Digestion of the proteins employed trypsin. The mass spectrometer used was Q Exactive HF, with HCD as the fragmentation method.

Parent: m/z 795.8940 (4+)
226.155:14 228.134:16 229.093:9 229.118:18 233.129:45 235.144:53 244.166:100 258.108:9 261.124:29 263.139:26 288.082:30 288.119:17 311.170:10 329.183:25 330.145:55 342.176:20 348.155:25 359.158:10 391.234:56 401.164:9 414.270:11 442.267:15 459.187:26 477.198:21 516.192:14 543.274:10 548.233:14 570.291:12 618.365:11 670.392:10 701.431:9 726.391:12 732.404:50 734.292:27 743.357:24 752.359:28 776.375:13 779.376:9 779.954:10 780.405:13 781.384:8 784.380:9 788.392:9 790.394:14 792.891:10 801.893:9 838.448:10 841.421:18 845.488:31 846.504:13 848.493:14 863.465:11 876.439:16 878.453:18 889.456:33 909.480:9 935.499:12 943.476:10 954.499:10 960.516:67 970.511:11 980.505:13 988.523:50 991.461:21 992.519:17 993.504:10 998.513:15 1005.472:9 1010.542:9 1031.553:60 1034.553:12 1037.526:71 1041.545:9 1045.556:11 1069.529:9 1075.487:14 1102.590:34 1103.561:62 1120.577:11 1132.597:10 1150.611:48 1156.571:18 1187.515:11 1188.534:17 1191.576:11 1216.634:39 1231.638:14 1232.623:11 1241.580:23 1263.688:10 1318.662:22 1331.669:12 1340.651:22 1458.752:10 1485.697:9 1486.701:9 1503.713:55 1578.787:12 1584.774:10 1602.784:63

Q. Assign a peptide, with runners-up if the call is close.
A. VYTFQHLVDLN[Deamidated]GDVPYSEAADINNLFPK (confidence 95%)

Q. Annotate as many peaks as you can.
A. y2-H2O = 226.155; IN internal = 228.134; NN internal = 229.093; DL internal = 229.118; PY-CO internal = 233.129; a2 = 235.144; y2 = 244.166; AAD internal = 258.108; PY internal = 261.124; b2 = 263.139; N[Deamidated]GD internal = 288.082; SEA internal = 288.119; PYS-H2O internal = 330.145; INN internal = 342.176; PYS internal = 348.155; SEAA internal = 359.158; y3 = 391.234; DLN[Deamidated]G internal = 401.164; PYSE internal = 477.198; b9-H2O^2 = 543.274; PYSEA internal = 548.233; y5 = 618.365; y6 = 732.404; b13-H2O^2 = 743.357; b13^2 = 752.359; b6 = 776.375; y14-NH3^2 = 781.384; b14-H2O^2 = 792.891; b14^2 = 801.893; b15-H2O^2 = 841.421; y7 = 845.488; b7 = 889.456; y8 = 960.516; b8-H2O = 970.511; b8 = 988.523; y9 = 1031.553; y10 = 1102.590; b9 = 1103.561; b10 = 1216.634; y11 = 1231.638; y12 = 1318.662; b11 = 1331.669; b13-H2O = 1485.697; b13-NH3 = 1486.701; b13 = 1503.713; y14 = 1578.787; b14-H2O = 1584.774; b14 = 1602.784

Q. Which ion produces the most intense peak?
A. At m/z 244.166: y2, corresponding to the last 2 residues (PK), charge 1+.

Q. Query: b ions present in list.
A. b2, b6, b7, b8, b9, b10, b11, b13 and b14.

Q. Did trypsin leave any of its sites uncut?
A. Zero.